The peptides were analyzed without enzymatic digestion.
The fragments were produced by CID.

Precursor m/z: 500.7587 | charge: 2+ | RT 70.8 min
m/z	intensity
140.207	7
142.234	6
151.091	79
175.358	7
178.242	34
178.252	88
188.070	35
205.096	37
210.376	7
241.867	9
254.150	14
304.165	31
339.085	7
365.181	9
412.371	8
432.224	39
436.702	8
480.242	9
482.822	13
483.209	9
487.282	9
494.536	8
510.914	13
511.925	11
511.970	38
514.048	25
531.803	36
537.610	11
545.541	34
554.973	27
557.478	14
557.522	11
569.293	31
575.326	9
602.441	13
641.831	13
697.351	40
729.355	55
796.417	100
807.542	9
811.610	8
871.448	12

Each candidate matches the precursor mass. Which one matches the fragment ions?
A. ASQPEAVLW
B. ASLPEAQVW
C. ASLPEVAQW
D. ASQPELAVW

B
How many b and y ions does each candidate match? 2 for A, 7 for B, 3 for C and 4 for D.

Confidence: confident, 99%
Interpreted peaks: b8 = 796.417, y6 = 729.355, b7 = 697.351, y3 = 432.224, y1 = 205.096, b6 = 569.293, y2 = 304.165, b3-H2O = 254.150, b5-H2O = 480.242